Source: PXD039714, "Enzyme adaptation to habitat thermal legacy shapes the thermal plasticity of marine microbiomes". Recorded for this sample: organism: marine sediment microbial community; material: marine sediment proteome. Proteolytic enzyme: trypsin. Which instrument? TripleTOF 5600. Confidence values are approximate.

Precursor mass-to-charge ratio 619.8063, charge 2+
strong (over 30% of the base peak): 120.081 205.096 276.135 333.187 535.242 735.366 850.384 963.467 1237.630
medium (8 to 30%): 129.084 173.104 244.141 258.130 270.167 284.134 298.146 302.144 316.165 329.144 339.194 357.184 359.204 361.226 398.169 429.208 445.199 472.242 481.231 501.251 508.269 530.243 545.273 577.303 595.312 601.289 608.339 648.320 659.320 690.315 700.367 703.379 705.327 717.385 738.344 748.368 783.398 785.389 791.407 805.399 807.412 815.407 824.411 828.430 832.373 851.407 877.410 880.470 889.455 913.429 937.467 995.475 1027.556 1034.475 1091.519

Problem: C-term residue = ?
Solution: Arginine, R.

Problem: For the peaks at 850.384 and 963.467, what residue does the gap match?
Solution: The spacing comes out at 113.083. That corresponds to leucine or isoleucine (L/I), residue mass 113.084.

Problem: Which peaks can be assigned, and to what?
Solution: imm. F at 120.081; b2 at 205.096; b3 at 276.135; y3-NH3 at 316.165; y3 at 333.187; y5 at 535.242; y6 at 648.320; y7 at 735.366; b8 at 791.407; y8-H2O at 832.373; y8 at 850.384; y9 at 963.467; y11 at 1091.519

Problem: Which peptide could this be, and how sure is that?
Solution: {"FGALDSLSDSAR": "firm, 99%"}

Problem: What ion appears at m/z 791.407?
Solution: Ion: b8. m/z: 791.407. Corresponds to the first 8 residues (FGALDSLS), charge 1+.